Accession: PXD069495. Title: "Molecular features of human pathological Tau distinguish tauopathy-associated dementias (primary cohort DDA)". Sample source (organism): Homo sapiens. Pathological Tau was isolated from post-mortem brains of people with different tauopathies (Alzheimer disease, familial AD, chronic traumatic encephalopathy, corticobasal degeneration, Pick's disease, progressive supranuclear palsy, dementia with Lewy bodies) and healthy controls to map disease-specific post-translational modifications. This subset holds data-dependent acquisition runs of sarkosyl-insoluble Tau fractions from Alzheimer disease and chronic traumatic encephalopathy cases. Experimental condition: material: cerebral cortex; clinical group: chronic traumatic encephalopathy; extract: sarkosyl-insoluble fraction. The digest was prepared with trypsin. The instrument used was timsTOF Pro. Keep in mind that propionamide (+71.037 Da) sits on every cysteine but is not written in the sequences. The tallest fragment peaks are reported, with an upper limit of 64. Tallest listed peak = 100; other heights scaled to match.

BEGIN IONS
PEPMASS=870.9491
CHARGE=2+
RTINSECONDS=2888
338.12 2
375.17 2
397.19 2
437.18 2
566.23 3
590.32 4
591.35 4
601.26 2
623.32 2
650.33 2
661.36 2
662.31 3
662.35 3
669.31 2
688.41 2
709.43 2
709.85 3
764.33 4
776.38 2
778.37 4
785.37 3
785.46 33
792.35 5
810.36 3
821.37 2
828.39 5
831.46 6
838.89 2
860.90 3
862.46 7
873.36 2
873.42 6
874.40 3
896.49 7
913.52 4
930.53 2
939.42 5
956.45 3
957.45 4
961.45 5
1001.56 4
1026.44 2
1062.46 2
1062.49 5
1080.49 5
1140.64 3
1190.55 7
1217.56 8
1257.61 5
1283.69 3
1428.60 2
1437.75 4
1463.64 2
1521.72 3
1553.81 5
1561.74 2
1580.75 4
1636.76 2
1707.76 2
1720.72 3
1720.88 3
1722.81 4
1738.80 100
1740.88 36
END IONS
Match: AAASGNENIQPPPLAYK
Estimated confidence: fairly high
Other contenders: none close
Mods: none
Molecular formula: C77H121N21O25
Precursor error: -0.3 ppm
Explained intensity: 20%
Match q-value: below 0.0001
Organism: Homo sapiens
Identified fragments:
* 785.46 = y7
* 896.49 = y8-NH3
* 828.39 = b9
* 939.42 = b10-NH3
* 913.52 = y8
* 957.45 = b10 M+1
* 591.35 = y5
* 956.45 = b10
* 810.36 = b9-H2O
* 1140.64 = y10
* 601.26 = b7
* 688.41 = y6